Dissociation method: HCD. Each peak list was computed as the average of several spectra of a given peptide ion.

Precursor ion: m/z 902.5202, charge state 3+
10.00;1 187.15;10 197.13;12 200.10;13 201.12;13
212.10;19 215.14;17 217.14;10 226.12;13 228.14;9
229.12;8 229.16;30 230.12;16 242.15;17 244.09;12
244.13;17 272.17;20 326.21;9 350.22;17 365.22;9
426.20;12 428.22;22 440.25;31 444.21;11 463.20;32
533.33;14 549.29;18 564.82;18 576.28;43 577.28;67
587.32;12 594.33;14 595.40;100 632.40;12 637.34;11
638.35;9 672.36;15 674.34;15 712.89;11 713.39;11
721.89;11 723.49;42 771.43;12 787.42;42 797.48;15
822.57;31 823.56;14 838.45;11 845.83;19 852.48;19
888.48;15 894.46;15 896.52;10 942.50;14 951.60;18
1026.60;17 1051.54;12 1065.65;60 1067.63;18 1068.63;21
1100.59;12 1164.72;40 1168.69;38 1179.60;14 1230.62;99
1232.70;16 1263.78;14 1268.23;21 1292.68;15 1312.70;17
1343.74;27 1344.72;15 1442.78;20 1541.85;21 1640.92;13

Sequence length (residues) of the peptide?
The peptide is 25 residues long.

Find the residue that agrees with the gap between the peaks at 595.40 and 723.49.
Observed 128.09, residue mass 128.09, matched to lysine (K).

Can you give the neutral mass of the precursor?
(m/z − 1.00728) × 3 = 2704.539 Da.

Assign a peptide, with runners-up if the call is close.
GIAQGNILFRGESVVVNEVKPLLPR
ID confidence: 99%

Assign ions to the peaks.
- internal-AQ, 200.10
- internal-EV-CO, 201.12
- internal-NI, 228.14
- internal-EV, 229.12
- b3, 242.15
- internal-NE, 244.09
- y2, 272.17
- y9++, 533.33
- y5, 595.40
- y11++, 632.40
- b7-NH3, 637.34
- b13++, 672.36
- b14-H2O++, 712.89
- b14-NH3++, 713.39
- b14++, 721.89
- y6, 723.49
- b15++, 771.43
- y7, 822.57
- y7 13C, 823.56
- y23+++, 845.83
- y16++, 896.52
- b18++, 942.50
- y8, 951.60
- y18++, 1026.60
- y9, 1065.65
- y10, 1164.72
- y21++, 1168.69
- y22++, 1232.70
- y11, 1263.78
- y23++, 1268.23
- b13, 1343.74
- b14, 1442.78
- b15, 1541.85
- b16, 1640.92